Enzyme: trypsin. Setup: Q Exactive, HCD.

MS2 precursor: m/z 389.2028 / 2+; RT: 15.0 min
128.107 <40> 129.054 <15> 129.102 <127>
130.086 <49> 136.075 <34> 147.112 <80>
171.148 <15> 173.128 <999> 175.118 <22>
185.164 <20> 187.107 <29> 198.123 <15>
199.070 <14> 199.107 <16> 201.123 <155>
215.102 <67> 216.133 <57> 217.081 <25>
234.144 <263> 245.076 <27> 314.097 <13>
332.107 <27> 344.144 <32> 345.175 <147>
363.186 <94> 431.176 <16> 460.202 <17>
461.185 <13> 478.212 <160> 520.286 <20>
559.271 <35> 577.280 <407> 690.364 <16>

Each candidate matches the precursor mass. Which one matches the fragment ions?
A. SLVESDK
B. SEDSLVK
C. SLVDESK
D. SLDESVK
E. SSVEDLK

Result: C, SLVDESK.

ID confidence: 99%
Assignments:
- y1-H2O, 129.10
- y1-NH3, 130.09
- y1, 147.11
- a2, 173.13
- int. VD-CO, 187.11
- int. ES-H2O, 199.07
- b2, 201.12
- int. VD, 215.10
- y2-H2O, 216.13
- int. ES, 217.08
- y2, 234.14
- int. DE, 245.08
- int. DES-H2O, 314.10
- int. DES, 332.11
- int. VDE, 344.14
- y3-H2O, 345.18
- y3, 363.19
- int. VDES, 431.18
- y4-H2O, 460.20
- y4-NH3, 461.19
- y4, 478.21
- y5-H2O, 559.27
- y5, 577.28
- y6, 690.36